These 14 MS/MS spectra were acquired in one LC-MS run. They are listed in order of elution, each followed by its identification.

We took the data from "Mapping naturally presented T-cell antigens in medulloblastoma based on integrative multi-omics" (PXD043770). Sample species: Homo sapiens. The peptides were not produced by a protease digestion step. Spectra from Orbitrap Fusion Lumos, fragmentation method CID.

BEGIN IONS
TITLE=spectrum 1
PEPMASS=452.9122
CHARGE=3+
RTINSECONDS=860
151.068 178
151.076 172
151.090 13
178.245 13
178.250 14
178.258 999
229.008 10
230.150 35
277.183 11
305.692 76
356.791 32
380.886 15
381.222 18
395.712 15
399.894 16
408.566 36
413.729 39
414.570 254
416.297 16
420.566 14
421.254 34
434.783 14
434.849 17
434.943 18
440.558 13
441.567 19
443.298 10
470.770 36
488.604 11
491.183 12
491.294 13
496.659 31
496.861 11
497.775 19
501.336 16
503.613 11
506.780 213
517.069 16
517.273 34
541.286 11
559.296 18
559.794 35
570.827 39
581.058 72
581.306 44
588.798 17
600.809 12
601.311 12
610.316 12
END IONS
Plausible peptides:
* DTKSVSEGHLKR: strong
Theoretical neutral mass: 1355.7157 Da
Explained intensity: 25%
Protein's organism: Homo sapiens
Order not fixed by the main ion series: S4-V5, S6-E7, L10-R12
Fragment matches:
ion	m/z
y4 2+	277.18
y5 2+	305.69
y10 3+	380.89
y10 3+ isotope	381.22
y7 2+	413.73
y11 3+	414.57
y3	416.30
y9-H2O 2+	497.78
y9 2+	506.78
y10 2+	570.83

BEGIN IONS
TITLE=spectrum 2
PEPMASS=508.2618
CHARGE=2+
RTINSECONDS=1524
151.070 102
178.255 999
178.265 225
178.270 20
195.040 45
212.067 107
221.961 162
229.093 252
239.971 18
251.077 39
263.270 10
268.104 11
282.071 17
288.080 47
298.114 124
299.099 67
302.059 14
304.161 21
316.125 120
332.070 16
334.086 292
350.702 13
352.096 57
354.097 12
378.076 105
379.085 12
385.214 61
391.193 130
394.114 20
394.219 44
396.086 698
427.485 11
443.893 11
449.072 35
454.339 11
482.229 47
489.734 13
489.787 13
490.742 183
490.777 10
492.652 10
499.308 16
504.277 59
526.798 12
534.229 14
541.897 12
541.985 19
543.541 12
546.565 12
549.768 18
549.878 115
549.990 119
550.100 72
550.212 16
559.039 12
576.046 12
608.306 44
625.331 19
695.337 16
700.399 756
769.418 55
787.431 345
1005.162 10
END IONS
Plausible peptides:
* NNSPVLSER: very strong
Theoretical neutral mass: 1014.5094 Da
Explained intensity: 37%
Protein's organism: Homo sapiens
Order not fixed by the main ion series: P4-V5, E8-R9
Fragment matches:
ion	m/z
b2-NH3	212.07
b2	229.09
b3-H2O	298.11
b3-NH3	299.10
y2	304.16
b3	316.13
y6 2+	350.70
y7-H2O 2+	385.21
y3	391.19
y7 2+	394.22
y4	504.28
b6-NH3	608.31
b6	625.33
b7-NH3	695.34
y6	700.40
y7-H2O	769.42
y7	787.43

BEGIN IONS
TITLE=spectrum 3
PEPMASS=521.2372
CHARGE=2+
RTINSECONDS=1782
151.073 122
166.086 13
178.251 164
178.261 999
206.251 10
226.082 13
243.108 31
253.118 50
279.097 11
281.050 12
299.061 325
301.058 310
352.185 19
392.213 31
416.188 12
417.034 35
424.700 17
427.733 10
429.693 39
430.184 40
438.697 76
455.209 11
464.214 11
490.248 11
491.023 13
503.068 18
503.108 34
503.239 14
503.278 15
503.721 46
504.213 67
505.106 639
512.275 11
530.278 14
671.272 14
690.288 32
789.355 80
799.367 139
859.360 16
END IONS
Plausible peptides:
* NQKDGM[Oxidation]VSF: very strong
Theoretical neutral mass: 1040.4597 Da
Explained intensity: 17%
Protein's organism: Homo sapiens
Order not fixed by the main ion series: D4-M6
Fragment matches:
ion	m/z
y1	166.09
b2-NH3	226.08
b2	243.11
y2	253.12
y3	352.19
b8-H2O 2+	429.69
b8-NH3 2+	430.18
b8 2+	438.70
y8-H2O 2+	455.21
y8 2+	464.21
y6	671.27
b6	690.29
b7	789.36
y7	799.37
b8-NH3	859.36

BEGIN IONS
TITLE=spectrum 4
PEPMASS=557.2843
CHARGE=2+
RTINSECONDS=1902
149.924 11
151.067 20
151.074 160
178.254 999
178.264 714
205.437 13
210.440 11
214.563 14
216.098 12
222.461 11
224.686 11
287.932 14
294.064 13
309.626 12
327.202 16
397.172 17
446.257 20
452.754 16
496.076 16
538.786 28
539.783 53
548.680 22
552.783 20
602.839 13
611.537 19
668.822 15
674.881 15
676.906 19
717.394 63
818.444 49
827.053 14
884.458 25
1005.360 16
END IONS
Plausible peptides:
* TQKM[Oxidation]VLTNY: strong
Theoretical neutral mass: 1112.5536 Da
Explained intensity: 6%
Protein's organism: Homo sapiens
Order not fixed by the main ion series: T1-Q2, K3-L6, N8-Y9
Fragment matches:
ion	m/z
y3	397.17
b6	717.39
b7	818.44
y7	884.46

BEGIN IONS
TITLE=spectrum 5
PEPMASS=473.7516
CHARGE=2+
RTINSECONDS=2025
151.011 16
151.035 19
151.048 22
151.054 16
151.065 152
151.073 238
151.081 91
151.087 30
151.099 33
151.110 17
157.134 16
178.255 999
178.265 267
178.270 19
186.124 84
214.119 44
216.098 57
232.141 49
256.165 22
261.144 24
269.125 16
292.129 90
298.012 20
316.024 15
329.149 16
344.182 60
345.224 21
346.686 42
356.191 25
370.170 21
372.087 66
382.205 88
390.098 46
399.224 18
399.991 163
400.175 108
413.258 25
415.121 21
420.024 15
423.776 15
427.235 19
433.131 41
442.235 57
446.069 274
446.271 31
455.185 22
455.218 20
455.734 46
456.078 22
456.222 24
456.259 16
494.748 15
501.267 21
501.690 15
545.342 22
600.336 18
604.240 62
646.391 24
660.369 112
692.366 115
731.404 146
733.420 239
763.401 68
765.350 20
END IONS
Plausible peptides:
* NTADSLIGR: strong
Theoretical neutral mass: 945.4880 Da
Explained intensity: 9%
Protein's organism: Homo sapiens
Order not fixed by the main ion series: N1-T2, S5-L6, G8-R9
Fragment matches:
ion	m/z
b2	216.10
y2	232.14
b3-H2O	269.13
y3	345.22
y5	545.34
y6	660.37
y7	731.40
Another precursor seems to contribute: NVSSLVATR [z=2] - b2 214.12, y4 446.27, b5 501.27, b6 600.34, y6 646.39, y7 733.42

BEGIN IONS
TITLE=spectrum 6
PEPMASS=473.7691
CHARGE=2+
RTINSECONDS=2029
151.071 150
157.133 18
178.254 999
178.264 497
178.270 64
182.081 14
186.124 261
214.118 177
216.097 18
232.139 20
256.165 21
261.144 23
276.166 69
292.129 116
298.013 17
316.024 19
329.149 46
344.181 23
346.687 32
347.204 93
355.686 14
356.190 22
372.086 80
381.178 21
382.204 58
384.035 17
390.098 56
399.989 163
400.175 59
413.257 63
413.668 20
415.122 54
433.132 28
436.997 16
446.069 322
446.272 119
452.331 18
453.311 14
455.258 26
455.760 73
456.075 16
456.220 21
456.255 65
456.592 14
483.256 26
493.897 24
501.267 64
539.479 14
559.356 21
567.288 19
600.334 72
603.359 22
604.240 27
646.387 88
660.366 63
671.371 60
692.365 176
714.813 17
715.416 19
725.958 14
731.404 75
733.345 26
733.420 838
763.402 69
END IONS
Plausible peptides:
* NVSSLVATR: very strong
Theoretical neutral mass: 945.5243 Da
Explained intensity: 33%
Protein's organism: Homo sapiens
Order not fixed by the main ion series: N1-V2, T8-R9
Fragment matches:
ion	m/z
a2	186.12
b2	214.12
y2	276.17
y3	347.20
y4	446.27
b5-H2O	483.26
b5	501.27
y5	559.36
b6	600.33
y6	646.39
b7	671.37
y7-H2O	715.42
y7	733.42

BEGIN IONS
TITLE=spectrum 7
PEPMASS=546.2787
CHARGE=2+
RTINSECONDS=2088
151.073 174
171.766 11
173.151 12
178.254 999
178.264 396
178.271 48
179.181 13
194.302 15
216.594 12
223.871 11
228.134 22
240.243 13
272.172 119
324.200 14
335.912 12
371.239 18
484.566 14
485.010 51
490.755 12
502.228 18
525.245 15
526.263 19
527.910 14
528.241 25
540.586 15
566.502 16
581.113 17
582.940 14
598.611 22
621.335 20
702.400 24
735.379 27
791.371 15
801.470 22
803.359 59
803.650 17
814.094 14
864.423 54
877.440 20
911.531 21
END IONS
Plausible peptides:
* LNENSYVPR: strong
Theoretical neutral mass: 1090.5407 Da
Explained intensity: 13%
Protein's organism: Homo sapiens
Order not fixed by the main ion series: L1-N2, S5-Y6, P8-R9
Fragment matches:
ion	m/z
b2	228.13
y2	272.17
y3	371.24
y5	621.34
y6	735.38
b7-NH3	803.36
y7	864.42

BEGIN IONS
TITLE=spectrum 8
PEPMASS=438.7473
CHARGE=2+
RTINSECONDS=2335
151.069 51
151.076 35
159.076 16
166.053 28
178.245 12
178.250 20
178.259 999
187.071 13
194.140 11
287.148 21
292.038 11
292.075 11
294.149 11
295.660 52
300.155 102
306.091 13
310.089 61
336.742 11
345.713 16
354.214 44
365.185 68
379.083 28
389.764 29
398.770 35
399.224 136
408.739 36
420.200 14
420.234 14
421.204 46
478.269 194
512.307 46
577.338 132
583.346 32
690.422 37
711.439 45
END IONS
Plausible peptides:
* DALVLAKM[Oxidation]: very strong
Theoretical neutral mass: 875.4786 Da
Explained intensity: 36%
Protein's organism: Homo sapiens
Order not fixed by the main ion series: D1-A2
Fragment matches:
ion	m/z
a2	159.08
y1	166.05
b2	187.07
y2	294.15
b3	300.16
y6 2+	345.71
y3	365.19
b4	399.22
y4	478.27
b5	512.31
y5	577.34
b6	583.35
y6	690.42
b7	711.44

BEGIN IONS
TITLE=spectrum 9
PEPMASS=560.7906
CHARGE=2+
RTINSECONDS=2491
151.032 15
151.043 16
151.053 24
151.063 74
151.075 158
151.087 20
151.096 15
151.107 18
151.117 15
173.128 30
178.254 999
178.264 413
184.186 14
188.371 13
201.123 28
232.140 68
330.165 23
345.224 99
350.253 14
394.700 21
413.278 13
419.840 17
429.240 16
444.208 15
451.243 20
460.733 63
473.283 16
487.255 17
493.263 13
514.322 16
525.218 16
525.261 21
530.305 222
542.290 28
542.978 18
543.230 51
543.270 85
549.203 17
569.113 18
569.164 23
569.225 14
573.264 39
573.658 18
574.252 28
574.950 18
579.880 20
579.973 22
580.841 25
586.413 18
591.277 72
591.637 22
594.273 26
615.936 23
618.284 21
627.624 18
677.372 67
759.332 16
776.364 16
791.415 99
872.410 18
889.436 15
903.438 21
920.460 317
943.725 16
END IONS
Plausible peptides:
* TVENFGQLGR: very strong
Theoretical neutral mass: 1119.5673 Da
Explained intensity: 34%
Protein's organism: Homo sapiens
Order not fixed by the main ion series: T1-V2, G9-R10
Fragment matches:
ion	m/z
a2	173.13
b2	201.12
y2	232.14
b3	330.17
y3	345.22
b4	444.21
y8 2+	460.73
y4	473.28
y5	530.31
b5-H2O	573.26
b5-NH3	574.25
b5	591.28
y6	677.37
b7-NH3	759.33
b7	776.36
y7	791.42
b8-NH3	872.41
b8	889.44
y8-NH3	903.44
y8	920.46

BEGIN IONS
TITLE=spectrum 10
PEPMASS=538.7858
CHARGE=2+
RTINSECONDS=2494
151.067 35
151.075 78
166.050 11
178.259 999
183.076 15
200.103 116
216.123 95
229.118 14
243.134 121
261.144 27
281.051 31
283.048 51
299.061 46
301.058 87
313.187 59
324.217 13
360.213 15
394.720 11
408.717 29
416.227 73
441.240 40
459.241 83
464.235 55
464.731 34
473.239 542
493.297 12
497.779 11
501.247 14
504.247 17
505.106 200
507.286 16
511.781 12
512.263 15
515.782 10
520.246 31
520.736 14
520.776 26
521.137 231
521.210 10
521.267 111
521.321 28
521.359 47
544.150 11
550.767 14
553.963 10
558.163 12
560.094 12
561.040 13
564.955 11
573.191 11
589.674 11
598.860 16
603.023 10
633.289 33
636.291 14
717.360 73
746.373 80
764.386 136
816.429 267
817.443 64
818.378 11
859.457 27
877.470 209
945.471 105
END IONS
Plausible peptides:
* AQIKEM[Oxidation]VEL: very strong
Theoretical neutral mass: 1075.5583 Da
Explained intensity: 42%
Protein's organism: Homo sapiens
Order not fixed by the main ion series: A1-Q2, E5-M6
Fragment matches:
ion	m/z
b2-NH3	183.08
b2	200.10
internal-VE	229.12
y2-H2O	243.13
y2	261.14
b3	313.19
y3	360.21
b7 2+	408.72
b8-H2O 2+	464.24
b8-NH3 2+	464.73
b8 2+	473.24
internal-KEM[Oxidation]V	504.25
y5	636.29
b6	717.36
y6-H2O	746.37
y6	764.39
b7	816.43
y7-H2O	859.46
y7	877.47
b8	945.47

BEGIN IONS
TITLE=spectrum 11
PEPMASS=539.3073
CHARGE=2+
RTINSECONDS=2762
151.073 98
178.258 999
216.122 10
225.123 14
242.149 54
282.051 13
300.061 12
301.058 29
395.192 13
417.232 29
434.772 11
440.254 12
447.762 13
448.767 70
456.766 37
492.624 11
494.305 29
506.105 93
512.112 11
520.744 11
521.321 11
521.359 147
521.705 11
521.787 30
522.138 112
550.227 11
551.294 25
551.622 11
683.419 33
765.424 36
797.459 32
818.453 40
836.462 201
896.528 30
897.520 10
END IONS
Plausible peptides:
* IQATIRTQF: very strong
Theoretical neutral mass: 1076.5978 Da
Explained intensity: 20%
Protein's organism: Homo sapiens
Order not fixed by the main ion series: I1-Q2, T4-I5, T7-Q8
Fragment matches:
ion	m/z
b2-NH3	225.12
b2	242.15
y3	395.19
b8-H2O 2+	447.76
b8 2+	456.77
y4	551.29
b6	683.42
y6	765.42
y7-H2O	818.45
y7	836.46

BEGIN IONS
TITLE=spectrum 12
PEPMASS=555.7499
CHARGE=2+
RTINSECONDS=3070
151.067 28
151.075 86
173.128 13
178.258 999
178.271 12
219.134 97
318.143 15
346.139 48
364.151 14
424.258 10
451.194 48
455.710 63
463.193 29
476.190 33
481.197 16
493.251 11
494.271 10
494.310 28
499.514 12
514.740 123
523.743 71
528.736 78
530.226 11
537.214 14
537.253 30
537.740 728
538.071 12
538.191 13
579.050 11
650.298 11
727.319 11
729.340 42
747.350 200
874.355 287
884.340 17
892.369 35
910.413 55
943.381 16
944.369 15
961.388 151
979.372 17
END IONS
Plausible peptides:
* EAYPHFM[Oxidation]SI: very strong
Theoretical neutral mass: 1109.4852 Da
Explained intensity: 29%
Protein's organism: Homo sapiens
Order not fixed by the main ion series: E1-A2, H5-M7, S8-I9
Fragment matches:
ion	m/z
y2	219.13
b3-H2O	346.14
b3	364.15
y7 2+	455.71
b8-H2O 2+	481.20
y5	650.30
b6-H2O	727.32
y6-H2O	729.34
y6	747.35
b7-H2O	874.36
b7	892.37
y7	910.41
b8-H2O	961.39

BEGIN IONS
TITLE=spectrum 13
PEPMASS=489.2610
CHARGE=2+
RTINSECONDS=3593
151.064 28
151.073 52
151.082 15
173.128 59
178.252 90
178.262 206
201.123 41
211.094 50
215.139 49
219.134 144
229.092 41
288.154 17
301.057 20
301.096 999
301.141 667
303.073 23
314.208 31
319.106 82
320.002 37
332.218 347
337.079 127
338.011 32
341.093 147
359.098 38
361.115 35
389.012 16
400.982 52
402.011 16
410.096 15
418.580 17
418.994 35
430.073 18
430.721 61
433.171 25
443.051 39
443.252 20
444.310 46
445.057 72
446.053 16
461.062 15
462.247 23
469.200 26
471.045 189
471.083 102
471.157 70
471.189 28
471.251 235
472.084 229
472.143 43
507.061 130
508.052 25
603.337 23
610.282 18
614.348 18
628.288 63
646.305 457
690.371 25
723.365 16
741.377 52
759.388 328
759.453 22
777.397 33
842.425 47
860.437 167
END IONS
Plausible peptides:
* SLSSDGVLTV: very strong
Theoretical neutral mass: 976.5077 Da
Explained intensity: 30%
Protein's organism: Homo sapiens
Order not fixed by the main ion series: S1-L2, D5-V7
Fragment matches:
ion	m/z
a2	173.13
b2	201.12
y2	219.13
b3	288.15
y3-H2O	314.21
y3	332.22
y6	603.34
b7-H2O	628.29
b7	646.31
y7	690.37
b8-H2O	741.38
b8	759.39
y8	777.40
b9-H2O	842.43
b9	860.44

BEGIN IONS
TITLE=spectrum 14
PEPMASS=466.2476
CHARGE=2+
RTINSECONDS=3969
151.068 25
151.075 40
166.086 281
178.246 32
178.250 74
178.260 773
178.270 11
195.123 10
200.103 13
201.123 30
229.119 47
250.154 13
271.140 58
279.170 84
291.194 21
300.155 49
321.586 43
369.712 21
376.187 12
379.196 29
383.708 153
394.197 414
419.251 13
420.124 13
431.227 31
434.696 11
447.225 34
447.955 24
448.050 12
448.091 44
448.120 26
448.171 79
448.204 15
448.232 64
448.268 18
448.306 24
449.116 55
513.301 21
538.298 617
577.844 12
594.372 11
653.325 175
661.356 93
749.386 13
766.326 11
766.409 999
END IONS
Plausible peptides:
* AQAPVADIF: strong
Theoretical neutral mass: 930.4811 Da
Explained intensity: 63%
Protein's organism: Homo sapiens
Order not fixed by the main ion series: A1-Q2, P4-A6
Fragment matches:
ion	m/z
y1	166.09
b2	200.10
internal-DI-CO	201.12
internal-DI	229.12
b3	271.14
y2	279.17
internal-ADI	300.16
y3-H2O	376.19
y3	394.20
y4-H2O	447.23
b6	538.30
b7	653.33
y6	661.36
b8-NH3	749.39
b8	766.41